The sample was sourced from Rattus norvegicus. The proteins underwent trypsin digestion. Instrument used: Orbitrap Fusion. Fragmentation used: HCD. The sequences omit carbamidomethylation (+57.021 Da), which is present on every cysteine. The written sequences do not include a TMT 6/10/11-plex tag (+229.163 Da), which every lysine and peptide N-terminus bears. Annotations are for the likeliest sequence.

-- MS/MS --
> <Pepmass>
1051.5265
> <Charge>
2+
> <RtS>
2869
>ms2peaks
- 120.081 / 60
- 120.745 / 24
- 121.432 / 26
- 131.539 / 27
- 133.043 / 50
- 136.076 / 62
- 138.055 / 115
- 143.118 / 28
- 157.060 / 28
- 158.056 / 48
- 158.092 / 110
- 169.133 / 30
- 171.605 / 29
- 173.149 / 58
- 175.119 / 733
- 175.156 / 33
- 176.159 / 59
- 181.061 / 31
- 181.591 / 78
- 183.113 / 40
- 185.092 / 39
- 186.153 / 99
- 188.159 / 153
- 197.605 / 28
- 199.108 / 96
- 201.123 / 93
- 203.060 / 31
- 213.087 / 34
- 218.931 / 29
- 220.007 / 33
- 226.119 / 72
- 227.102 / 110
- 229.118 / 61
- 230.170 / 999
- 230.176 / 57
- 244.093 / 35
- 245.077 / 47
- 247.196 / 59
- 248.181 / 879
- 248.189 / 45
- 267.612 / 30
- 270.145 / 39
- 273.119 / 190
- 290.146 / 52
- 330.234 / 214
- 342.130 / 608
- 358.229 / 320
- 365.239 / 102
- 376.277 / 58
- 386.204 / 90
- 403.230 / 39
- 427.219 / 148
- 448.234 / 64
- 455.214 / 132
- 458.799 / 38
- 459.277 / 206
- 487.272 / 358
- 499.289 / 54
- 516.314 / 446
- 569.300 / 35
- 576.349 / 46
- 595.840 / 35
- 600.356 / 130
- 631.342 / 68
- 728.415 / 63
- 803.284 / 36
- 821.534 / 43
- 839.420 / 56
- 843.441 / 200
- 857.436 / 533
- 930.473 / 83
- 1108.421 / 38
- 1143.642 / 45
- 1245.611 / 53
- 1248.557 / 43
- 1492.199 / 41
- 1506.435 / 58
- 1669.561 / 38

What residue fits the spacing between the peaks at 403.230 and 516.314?
Between the peaks lies a gap of 113.084, matching leucine or isoleucine (L/I), for which the residue mass is 113.084.

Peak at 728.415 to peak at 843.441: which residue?
The observed gap, 115.026, agrees with the residue mass of aspartate (D), 115.027.

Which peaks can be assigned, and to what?
175.119: y1
290.146: y2
403.230: y3
516.314: y4
631.342: y5
857.436: y7
358.229: b1
487.272: b2
600.356: b3
728.415: b4
843.441: b5
930.473: b6
1245.611: b9
158.092: y1-NH3
273.119: y2-NH3
386.204: y3-NH3
499.289: y4-NH3
839.420: y7-H2O
330.234: a1
459.277: a2
183.113: int. SL-H2O
185.092: int. DP-CO
199.108: int. PE-CO
201.123: int. SL
213.087: int. DP
227.102: int. PE
229.118: int. DI
244.093: int. QD
245.077: int. ED
342.130: int. DPE
455.214: int. PEDI
230.170: tag ion

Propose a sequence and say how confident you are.
* QELQDSLSDPEDILDR | confident, 99%

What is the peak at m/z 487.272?
That's b2 at m/z 487.272, in other words the first 2 residues (QE), charge 1+.

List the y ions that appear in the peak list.
y1, y2, y3, y4, y5 and y7.

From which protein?
Zinc finger RNA binding protein 2 (Zfr2, A0A8I5Y1D0), residues 651 to 666; number of other genes with the same peptide: 1.